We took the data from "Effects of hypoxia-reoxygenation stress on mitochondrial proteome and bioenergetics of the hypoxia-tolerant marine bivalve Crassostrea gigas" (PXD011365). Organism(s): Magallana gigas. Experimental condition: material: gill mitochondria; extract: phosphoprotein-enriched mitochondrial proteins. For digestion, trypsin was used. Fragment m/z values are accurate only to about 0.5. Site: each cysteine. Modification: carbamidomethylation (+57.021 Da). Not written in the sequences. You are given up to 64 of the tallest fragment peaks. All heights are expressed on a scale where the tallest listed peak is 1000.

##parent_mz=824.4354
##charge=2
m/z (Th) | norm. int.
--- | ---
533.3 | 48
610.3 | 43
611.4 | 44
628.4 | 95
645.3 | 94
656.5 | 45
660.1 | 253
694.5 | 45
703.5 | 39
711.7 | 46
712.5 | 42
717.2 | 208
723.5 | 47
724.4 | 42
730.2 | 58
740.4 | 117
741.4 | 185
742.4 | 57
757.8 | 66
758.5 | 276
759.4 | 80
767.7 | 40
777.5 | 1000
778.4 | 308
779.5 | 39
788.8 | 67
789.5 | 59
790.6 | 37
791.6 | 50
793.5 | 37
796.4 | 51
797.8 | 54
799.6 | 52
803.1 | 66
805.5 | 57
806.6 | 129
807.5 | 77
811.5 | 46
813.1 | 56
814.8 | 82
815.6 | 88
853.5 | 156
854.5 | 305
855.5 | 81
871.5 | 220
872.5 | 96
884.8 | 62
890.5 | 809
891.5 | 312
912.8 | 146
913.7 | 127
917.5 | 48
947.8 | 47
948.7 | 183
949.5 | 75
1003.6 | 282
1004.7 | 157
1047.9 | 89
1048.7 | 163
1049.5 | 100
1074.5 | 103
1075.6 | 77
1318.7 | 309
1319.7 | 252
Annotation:
533.3 → y5
777.5 → y7 +PF
890.5 → y8 +L
1003.6 → y9 +I
1074.5 → y10 +A
611.4 → y11^2 +F
1318.7 → y12 +P
660.1 → y12^2
717.2 → y13^2 +N
645.3 → b6
758.5 → b7 +I
871.5 → b8 +L
1319.7 → b12
628.4 → b6-NH3
740.4 → b7-H2O
741.4 → b7-NH3
853.5 → b8-H2O
854.5 → b8-NH3
815.6 → precursor-H2O^2
742.4 → b7-NH3+i
759.4 → b7+i
778.4 → y7+i
855.5 → b8-NH3+i
872.5 → b8+i
891.5 → y8+i
1004.7 → y9+i
1075.6 → y10+i
Rank 1: NTNPFAILPFGFGPR
Reliability: 0.99
Formula: C79H114N20O19
Theoretical neutral mass: 1646.8569 Da
Backbone bonds with an ion: 9 of 14
Precursor neutral mass: 1646.856 Da